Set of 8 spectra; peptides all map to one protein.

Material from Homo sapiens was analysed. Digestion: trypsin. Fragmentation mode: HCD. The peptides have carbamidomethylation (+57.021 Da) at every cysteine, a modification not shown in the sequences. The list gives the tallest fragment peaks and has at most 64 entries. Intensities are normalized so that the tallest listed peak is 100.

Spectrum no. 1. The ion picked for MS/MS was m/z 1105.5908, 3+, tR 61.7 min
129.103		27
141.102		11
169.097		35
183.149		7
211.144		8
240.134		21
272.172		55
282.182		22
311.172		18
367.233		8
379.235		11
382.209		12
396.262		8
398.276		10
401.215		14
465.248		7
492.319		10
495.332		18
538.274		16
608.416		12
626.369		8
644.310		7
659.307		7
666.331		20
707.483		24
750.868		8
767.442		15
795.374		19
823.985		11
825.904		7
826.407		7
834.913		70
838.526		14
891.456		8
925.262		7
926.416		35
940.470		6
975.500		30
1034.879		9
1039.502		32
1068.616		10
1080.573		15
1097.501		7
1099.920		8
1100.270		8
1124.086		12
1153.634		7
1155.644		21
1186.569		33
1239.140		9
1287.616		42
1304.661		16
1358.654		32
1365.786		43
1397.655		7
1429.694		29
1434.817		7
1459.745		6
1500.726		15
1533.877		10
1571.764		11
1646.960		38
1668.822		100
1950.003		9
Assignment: VLKGPLVMTESPLPALPAAAATFLMEQHEPR (confidence 0.99)
Peak assignments:
129.103		27 (unknown)
141.102		11 (internal PA-CO)
169.097		35 (internal PA)
183.149		7 (internal PL-CO)
211.144		8 (internal PL)
240.134		21 (internal PAA)
272.172		55 (y(2))
282.182		22 (internal LPA)
311.172		18 (internal PAAA)
367.233		8 (internal GPLV)
379.235		11 (internal PLPA)
382.209		12 (internal PAAAA)
396.262		8 (internal LKGP)
398.276		10 (b(4))
401.215		14 (y(3))
465.248		7 (unknown)
492.319		10 (internal PLPAL)
495.332		18 (b(5))
538.274		16 (y(4))
608.416		12 (b(6))
626.369		8 (unknown)
644.310		7 (y(10)(2+))
659.307		7 (unknown)
666.331		20 (y(5))
707.483		24 (b(7))
750.868		8 (y(13)(2+))
767.442		15 (b(15)(2+))
795.374		19 (y(6))
823.985		11 (b(16)(2+))
825.904		7 (y(15)-H2O(2+))
826.407		7 (y(15)-NH3(2+))
834.913		70 (y(15)(2+))
838.526		14 (b(8))
891.456		8 (y(16)(2+))
925.262		7 (unknown)
926.416		35 (y(7))
940.470		6 (unknown)
975.500		30 (y(18)(2+))
1034.879		9 (y(29)(3+))
1039.502		32 (y(8))
1068.616		10 (b(10))
1080.573		15 (y(20)(2+))
1097.501		7 (unknown)
1099.920		8 (p-NH3(3+))
1100.270		8 (unknown)
1124.086		12 (y(21)(2+))
1153.634		7 (unknown)
1155.644		21 (b(11))
1186.569		33 (y(9))
1239.140		9 (y(23)(2+))
1287.616		42 (y(10))
1304.661		16 (y(24)(2+))
1358.654		32 (y(11))
1365.786		43 (b(13))
1397.655		7 (unknown)
1429.694		29 (y(12))
1434.817		7 (unknown)
1459.745		6 (unknown)
1500.726		15 (y(13))
1533.877		10 (b(15))
1571.764		11 (y(14))
1646.960		38 (b(16))
1668.822		100 (y(15))
1950.003		9 (y(18))

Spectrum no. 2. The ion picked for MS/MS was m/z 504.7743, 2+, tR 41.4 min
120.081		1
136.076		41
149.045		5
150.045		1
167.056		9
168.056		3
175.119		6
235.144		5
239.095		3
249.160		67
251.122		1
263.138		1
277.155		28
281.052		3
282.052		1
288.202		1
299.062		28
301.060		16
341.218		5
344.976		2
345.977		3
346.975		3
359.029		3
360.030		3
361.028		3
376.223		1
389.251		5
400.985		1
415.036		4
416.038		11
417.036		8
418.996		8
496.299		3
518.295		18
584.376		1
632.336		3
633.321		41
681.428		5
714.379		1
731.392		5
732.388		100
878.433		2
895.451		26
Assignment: LYVDQ(+0.98)TLR (confidence 0.99)
Peak assignments:
120.081		1 (unknown)
136.076		41 (imm Y)
149.045		5 (unknown)
150.045		1 (unknown)
167.056		9 (unknown)
168.056		3 (unknown)
175.119		6 (y(1))
235.144		5 (internal YV-CO)
239.095		3 (unknown)
249.160		67 (a(2))
251.122		1 (unknown)
263.138		1 (internal YV)
277.155		28 (b(2))
281.052		3 (unknown)
282.052		1 (unknown)
288.202		1 (y(2))
299.062		28 (unknown)
301.060		16 (unknown)
341.218		5 (unknown)
344.976		2 (unknown)
345.977		3 (unknown)
346.975		3 (unknown)
359.029		3 (unknown)
360.030		3 (unknown)
361.028		3 (unknown)
376.223		1 (b(3))
389.251		5 (y(3))
400.985		1 (unknown)
415.036		4 (unknown)
416.038		11 (unknown)
417.036		8 (unknown)
418.996		8 (unknown)
496.299		3 (unknown)
518.295		18 (y(4))
584.376		1 (unknown)
632.336		3 (unknown)
633.321		41 (y(5))
681.428		5 (unknown)
714.379		1 (y(6)-H2O)
731.392		5 (unknown)
732.388		100 (y(6))
878.433		2 (y(7)-NH3)
895.451		26 (y(7))

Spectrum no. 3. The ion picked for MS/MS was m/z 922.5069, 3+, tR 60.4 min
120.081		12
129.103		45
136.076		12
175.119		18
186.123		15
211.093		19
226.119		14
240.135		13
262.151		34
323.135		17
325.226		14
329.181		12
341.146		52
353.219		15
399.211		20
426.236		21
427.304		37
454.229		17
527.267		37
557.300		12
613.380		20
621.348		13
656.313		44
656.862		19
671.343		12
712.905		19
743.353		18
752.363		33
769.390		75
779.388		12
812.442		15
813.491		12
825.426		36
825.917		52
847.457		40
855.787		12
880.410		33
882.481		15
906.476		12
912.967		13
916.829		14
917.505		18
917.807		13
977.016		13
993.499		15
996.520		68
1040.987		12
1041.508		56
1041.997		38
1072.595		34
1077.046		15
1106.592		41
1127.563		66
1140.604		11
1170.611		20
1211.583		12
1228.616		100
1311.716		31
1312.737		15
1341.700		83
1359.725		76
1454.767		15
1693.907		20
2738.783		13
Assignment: GKKLWTVQMPAAILTMNLLEQHSR (confidence 0.99)
Peak assignments:
120.081		12 (unknown)
129.103		45 (unknown)
136.076		12 (unknown)
175.119		18 (y(1))
186.123		15 (b(2))
211.093		19 (unknown)
226.119		14 (unknown)
240.135		13 (internal PAA)
262.151		34 (y(2))
323.135		17 (unknown)
325.226		14 (unknown)
329.181		12 (internal TVQ)
341.146		52 (unknown)
353.219		15 (internal PAAI)
399.211		20 (y(3))
426.236		21 (unknown)
427.304		37 (b(4))
454.229		17 (unknown)
527.267		37 (y(4))
557.300		12 (unknown)
613.380		20 (b(5))
621.348		13 (unknown)
656.313		44 (y(5))
656.862		19 (unknown)
671.343		12 (y(11)(2+))
712.905		19 (b(13)(2+))
743.353		18 (unknown)
752.363		33 (y(6)-NH3)
769.390		75 (y(6))
779.388		12 (unknown)
812.442		15 (unknown)
813.491		12 (b(7))
825.426		36 (unknown)
825.917		52 (unknown)
847.457		40 (y(15)(2+))
855.787		12 (unknown)
880.410		33 (unknown)
882.481		15 (y(7))
906.476		12 (unknown)
912.967		13 (y(16)(2+))
916.829		14 (p-NH3(3+))
917.505		18 (unknown)
917.807		13 (unknown)
977.016		13 (y(17)(2+))
993.499		15 (unknown)
996.520		68 (y(8))
1040.987		12 (unknown)
1041.508		56 (unknown)
1041.997		38 (unknown)
1072.595		34 (b(9))
1077.046		15 (y(19)(2+))
1106.592		41 (unknown)
1127.563		66 (y(9))
1140.604		11 (unknown)
1170.611		20 (unknown)
1211.583		12 (y(10)-NH3)
1228.616		100 (y(10))
1311.716		31 (b(12))
1312.737		15 (unknown)
1341.700		83 (y(11))
1359.725		76 (unknown)
1454.767		15 (y(12))
1693.907		20 (y(15))
2738.783		13 (unknown)

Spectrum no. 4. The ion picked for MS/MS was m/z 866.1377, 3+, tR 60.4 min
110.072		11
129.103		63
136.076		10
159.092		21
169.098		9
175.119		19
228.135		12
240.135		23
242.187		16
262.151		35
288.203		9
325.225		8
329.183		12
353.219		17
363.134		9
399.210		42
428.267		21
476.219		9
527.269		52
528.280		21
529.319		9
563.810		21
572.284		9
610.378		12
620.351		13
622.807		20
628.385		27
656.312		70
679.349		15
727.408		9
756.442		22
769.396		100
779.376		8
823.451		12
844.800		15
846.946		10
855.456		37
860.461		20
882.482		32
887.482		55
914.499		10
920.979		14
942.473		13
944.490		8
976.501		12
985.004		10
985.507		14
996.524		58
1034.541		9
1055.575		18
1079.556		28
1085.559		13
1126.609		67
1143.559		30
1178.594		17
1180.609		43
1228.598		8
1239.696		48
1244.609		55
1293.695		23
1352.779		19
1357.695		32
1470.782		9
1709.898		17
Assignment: KLWTVQMPAAILTM(+15.99)NLLEQHSR (confidence 0.99)
Peak assignments:
110.072		11 (imm H)
129.103		63 (unknown)
136.076		10 (unknown)
159.092		21 (imm W)
169.098		9 (internal PA)
175.119		19 (y(1))
228.135		12 (internal VQ)
240.135		23 (internal PAA)
242.187		16 (b(2))
262.151		35 (y(2))
288.203		9 (unknown)
325.225		8 (unknown)
329.183		12 (internal TVQ)
353.219		17 (internal PAAI)
363.134		9 (internal TM(+15.99)N)
399.210		42 (y(3))
428.267		21 (b(3))
476.219		9 (internal LTM(+15.99)N)
527.269		52 (y(4))
528.280		21 (unknown)
529.319		9 (b(4))
563.810		21 (b(10)(2+))
572.284		9 (y(9)(2+))
610.378		12 (b(5)-H2O)
620.351		13 (b(11)(2+))
622.807		20 (y(10)(2+))
628.385		27 (b(5))
656.312		70 (y(5))
679.349		15 (y(11)(2+))
727.408		9 (unknown)
756.442		22 (b(6))
769.396		100 (y(6))
779.376		8 (unknown)
823.451		12 (y(15)-CH4SO(2+))
844.800		15 (p-CH4SO(3+))
846.946		10 (y(15)-NH3(2+))
855.456		37 (y(15)(2+))
860.461		20 (p-NH3(3+))
882.482		32 (y(7))
887.482		55 (b(7))
914.499		10 (b(16)(2+))
920.979		14 (y(16)(2+))
942.473		13 (unknown)
944.490		8 (unknown)
976.501		12 (y(17)-NH3(2+))
985.004		10 (y(17)(2+))
985.507		14 (y(17)(2+) M+1)
996.524		58 (y(8))
1034.541		9 (y(18)(2+))
1055.575		18 (b(9))
1079.556		28 (y(9)-CH4SO)
1085.559		13 (unknown)
1126.609		67 (b(10))
1143.559		30 (y(9))
1178.594		17 (unknown)
1180.609		43 (y(10)-CH4SO)
1228.598		8 (unknown)
1239.696		48 (b(11))
1244.609		55 (y(10))
1293.695		23 (y(11)-CH4SO)
1352.779		19 (b(12))
1357.695		32 (y(11))
1470.782		9 (y(12))
1709.898		17 (y(15))

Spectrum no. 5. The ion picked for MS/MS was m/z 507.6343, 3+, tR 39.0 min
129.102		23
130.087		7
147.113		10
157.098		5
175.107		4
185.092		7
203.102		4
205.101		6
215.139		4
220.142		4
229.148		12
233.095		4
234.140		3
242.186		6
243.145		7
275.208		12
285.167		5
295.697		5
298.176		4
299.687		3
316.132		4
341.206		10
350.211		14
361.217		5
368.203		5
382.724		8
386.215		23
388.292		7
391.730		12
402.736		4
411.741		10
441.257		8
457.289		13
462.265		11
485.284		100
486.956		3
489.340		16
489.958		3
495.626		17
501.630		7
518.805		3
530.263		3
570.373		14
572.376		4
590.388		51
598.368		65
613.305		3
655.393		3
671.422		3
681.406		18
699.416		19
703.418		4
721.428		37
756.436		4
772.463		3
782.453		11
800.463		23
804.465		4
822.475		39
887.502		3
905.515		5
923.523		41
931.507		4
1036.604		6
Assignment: RQTVITTMTTLKK (confidence 0.99)
Peak assignments:
129.102		23 (y(1)-H2O)
130.087		7 (y(1)-NH3)
147.113		10 (y(1))
157.098		5 (unknown)
175.107		4 (internal TT-CO)
185.092		7 (internal TT-H2O)
203.102		4 (internal TT)
205.101		6 (internal TM-CO)
215.139		4 (internal IT)
220.142		4 (unknown)
229.148		12 (unknown)
233.095		4 (internal TM)
234.140		3 (b(4)-H2O(2+))
242.186		6 (internal LK)
243.145		7 (b(4)(2+))
275.208		12 (y(2))
285.167		5 (b(2))
295.697		5 (y(5)(2+))
298.176		4 (unknown)
299.687		3 (b(5)(2+))
316.132		4 (unknown)
341.206		10 (b(6)-H2O(2+))
350.211		14 (b(6)(2+))
361.217		5 (y(6)(2+))
368.203		5 (b(3)-H2O)
382.724		8 (unknown)
386.215		23 (b(3))
388.292		7 (y(3))
391.730		12 (b(7)-H2O(2+))
402.736		4 (y(7)-H2O(2+))
411.741		10 (y(7)(2+))
441.257		8 (unknown)
457.289		13 (a(4))
462.265		11 (y(8)(2+))
485.284		100 (b(4))
486.956		3 (unknown)
489.340		16 (y(4))
489.958		3 (unknown)
495.626		17 (unknown)
501.630		7 (p-H2O(3+))
518.805		3 (y(9)(2+))
530.263		3 (unknown)
570.373		14 (a(5))
572.376		4 (y(5)-H2O)
590.388		51 (y(5))
598.368		65 (b(5))
613.305		3 (unknown)
655.393		3 (unknown)
671.422		3 (a(6))
681.406		18 (b(6)-H2O)
699.416		19 (b(6))
703.418		4 (y(6)-H2O)
721.428		37 (y(6))
756.436		4 (unknown)
772.463		3 (a(7))
782.453		11 (b(7)-H2O)
800.463		23 (b(7))
804.465		4 (y(7)-H2O)
822.475		39 (y(7))
887.502		3 (unknown)
905.515		5 (y(8)-H2O)
923.523		41 (y(8))
931.507		4 (b(8))
1036.604		6 (y(9))

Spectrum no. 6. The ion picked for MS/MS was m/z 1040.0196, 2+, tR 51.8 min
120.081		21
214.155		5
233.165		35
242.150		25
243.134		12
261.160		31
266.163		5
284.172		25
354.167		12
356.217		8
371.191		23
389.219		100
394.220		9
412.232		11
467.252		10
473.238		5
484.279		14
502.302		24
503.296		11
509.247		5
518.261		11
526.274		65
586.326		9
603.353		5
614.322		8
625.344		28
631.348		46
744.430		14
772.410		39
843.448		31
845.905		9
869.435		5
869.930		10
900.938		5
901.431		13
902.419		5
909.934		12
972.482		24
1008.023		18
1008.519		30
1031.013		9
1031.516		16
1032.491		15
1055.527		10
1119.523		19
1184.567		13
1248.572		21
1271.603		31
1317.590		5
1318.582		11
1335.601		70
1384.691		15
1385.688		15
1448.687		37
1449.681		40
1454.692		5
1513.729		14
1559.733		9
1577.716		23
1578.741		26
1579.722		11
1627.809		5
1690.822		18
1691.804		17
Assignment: FLQLELSEM(+15.99)EAFVNQHK (confidence 0.99)
Peak assignments:
120.081		21 (imm F)
214.155		5 (internal LQ-CO)
233.165		35 (a(2))
242.150		25 (internal LQ)
243.134		12 (internal LE)
261.160		31 (b(2))
266.163		5 (y(2)-H2O)
284.172		25 (y(2))
354.167		12 (unknown)
356.217		8 (internal LEL)
371.191		23 (internal QLE)
389.219		100 (b(3))
394.220		9 (y(3)-H2O)
412.232		11 (y(3))
467.252		10 (unknown)
473.238		5 (unknown)
484.279		14 (internal LQLE)
502.302		24 (b(4))
503.296		11 (unknown)
509.247		5 (y(4)-NH3)
518.261		11 (unknown)
526.274		65 (y(4))
586.326		9 (unknown)
603.353		5 (a(5))
614.322		8 (b(5)-NH3)
625.344		28 (y(5))
631.348		46 (b(5))
744.430		14 (b(6))
772.410		39 (y(6))
843.448		31 (y(7))
845.905		9 (y(14)(2+))
869.435		5 (unknown)
869.930		10 (unknown)
900.938		5 (y(15)-H2O(2+))
901.431		13 (y(15)-NH3(2+))
902.419		5 (unknown)
909.934		12 (y(15)(2+))
972.482		24 (y(8))
1008.023		18 (p-CH4SO(2+))
1008.519		30 (p-CH4SO(2+) M+1)
1031.013		9 (p-H2O(2+))
1031.516		16 (p-NH3(2+))
1032.491		15 (unknown)
1055.527		10 (y(9)-CH4SO)
1119.523		19 (y(9))
1184.567		13 (y(10)-CH4SO)
1248.572		21 (y(10))
1271.603		31 (y(11)-CH4SO)
1317.590		5 (y(11)-H2O)
1318.582		11 (y(11)-NH3)
1335.601		70 (y(11))
1384.691		15 (y(12)-CH4SO)
1385.688		15 (y(12)-CH4SO M+1)
1448.687		37 (y(12))
1449.681		40 (y(12) M+1)
1454.692		5 (b(12))
1513.729		14 (y(13)-CH4SO)
1559.733		9 (y(13)-H2O)
1577.716		23 (y(13))
1578.741		26 (unknown)
1579.722		11 (unknown)
1627.809		5 (unknown)
1690.822		18 (y(14))
1691.804		17 (unknown)

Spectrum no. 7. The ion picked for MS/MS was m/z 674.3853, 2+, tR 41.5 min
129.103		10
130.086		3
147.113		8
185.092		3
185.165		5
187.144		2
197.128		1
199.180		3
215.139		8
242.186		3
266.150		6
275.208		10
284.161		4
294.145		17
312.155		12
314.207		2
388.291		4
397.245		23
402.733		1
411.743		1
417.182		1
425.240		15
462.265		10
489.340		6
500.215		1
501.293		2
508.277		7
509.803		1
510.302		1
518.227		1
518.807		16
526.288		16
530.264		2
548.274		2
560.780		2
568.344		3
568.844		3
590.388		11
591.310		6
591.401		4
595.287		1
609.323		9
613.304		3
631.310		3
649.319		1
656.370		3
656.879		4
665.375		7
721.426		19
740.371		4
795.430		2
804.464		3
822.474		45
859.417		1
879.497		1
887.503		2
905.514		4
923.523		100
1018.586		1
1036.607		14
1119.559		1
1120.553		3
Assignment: (-17.03)-QTVITTMTTLKK (confidence 0.99)
Peak assignments:
129.103		10 (y(1)-H2O)
130.086		3 (y(1)-NH3)
147.113		8 (y(1))
185.092		3 (a(2))
185.165		5 (unknown)
187.144		2 (internal IT-CO)
197.128		1 (internal IT-H2O)
199.180		3 (unknown)
215.139		8 (internal IT)
242.186		3 (internal LK)
266.150		6 (unknown)
275.208		10 (y(2))
284.161		4 (a(3))
294.145		17 (b(3)-H2O)
312.155		12 (b(3))
314.207		2 (internal TVI)
388.291		4 (y(3))
397.245		23 (a(4))
402.733		1 (y(7)-H2O(2+))
411.743		1 (y(7)(2+))
417.182		1 (unknown)
425.240		15 (b(4))
462.265		10 (y(8)(2+))
489.340		6 (y(4))
500.215		1 (unknown)
501.293		2 (unknown)
508.277		7 (b(5)-H2O)
509.803		1 (y(9)-H2O(2+))
510.302		1 (y(9)-H2O(2+) M+1)
518.227		1 (unknown)
518.807		16 (y(9)(2+))
526.288		16 (b(5))
530.264		2 (unknown)
548.274		2 (unknown)
560.780		2 (unknown)
568.344		3 (y(10)(2+))
568.844		3 (y(10)(2+) M+1)
590.388		11 (y(5))
591.310		6 (unknown)
591.401		4 (unknown)
595.287		1 (unknown)
609.323		9 (b(6)-H2O)
613.304		3 (unknown)
631.310		3 (unknown)
649.319		1 (unknown)
656.370		3 (unknown)
656.879		4 (unknown)
665.375		7 (p-H2O(2+))
721.426		19 (y(6))
740.371		4 (b(7)-H2O)
795.430		2 (unknown)
804.464		3 (y(7)-H2O)
822.474		45 (y(7))
859.417		1 (b(8))
879.497		1 (unknown)
887.503		2 (unknown)
905.514		4 (y(8)-H2O)
923.523		100 (y(8))
1018.586		1 (unknown)
1036.607		14 (y(9))
1119.559		1 (unknown)
1120.553		3 (unknown)

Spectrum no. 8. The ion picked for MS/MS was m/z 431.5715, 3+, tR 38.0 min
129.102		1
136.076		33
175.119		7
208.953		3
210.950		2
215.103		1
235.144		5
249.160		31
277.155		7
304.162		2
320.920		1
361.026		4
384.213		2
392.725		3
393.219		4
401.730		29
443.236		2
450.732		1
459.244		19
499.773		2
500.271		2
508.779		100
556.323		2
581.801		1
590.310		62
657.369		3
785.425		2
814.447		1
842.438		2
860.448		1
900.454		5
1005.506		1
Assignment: LYVDQTLRER (confidence 0.99)
Peak assignments:
129.102		1 (unknown)
136.076		33 (imm Y)
175.119		7 (y(1))
208.953		3 (unknown)
210.950		2 (unknown)
215.103		1 (internal VD)
235.144		5 (unknown)
249.160		31 (a(2))
277.155		7 (b(2))
304.162		2 (y(2))
320.920		1 (unknown)
361.026		4 (unknown)
384.213		2 (unknown)
392.725		3 (y(6)-H2O(2+))
393.219		4 (y(6)-NH3(2+))
401.730		29 (y(6)(2+))
443.236		2 (y(3)-NH3)
450.732		1 (y(7)-NH3(2+))
459.244		19 (y(7)(2+))
499.773		2 (y(8)-H2O(2+))
500.271		2 (y(8)-NH3(2+))
508.779		100 (y(8)(2+))
556.323		2 (y(4)-NH3)
581.801		1 (y(9)-NH3(2+))
590.310		62 (y(9)(2+))
657.369		3 (y(5)-NH3)
785.425		2 (y(6)-NH3)
814.447		1 (unknown)
842.438		2 (unknown)
860.448		1 (unknown)
900.454		5 (y(7)-NH3)
1005.506		1 (unknown)

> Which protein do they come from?
BBSome complex member BBS1 (BBS1, Q8NFJ9).

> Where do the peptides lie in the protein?
VLKGPLVMTESPLPALPAAAATFLMEQHEPR (70-100), FLQLELSEMEAFVNQHK (174-190), RQTVITTMTTLKK (196-208), QTVITTMTTLKK (197-208), GKKLWTVQMPAAILTMNLLEQHSR (318-341), KLWTVQMPAAILTMNLLEQHSR (320-341), LYVDQTLR (433-440), LYVDQTLRER (433-442).

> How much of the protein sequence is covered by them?
They cover 16% of the protein, 95 of its 593 residues.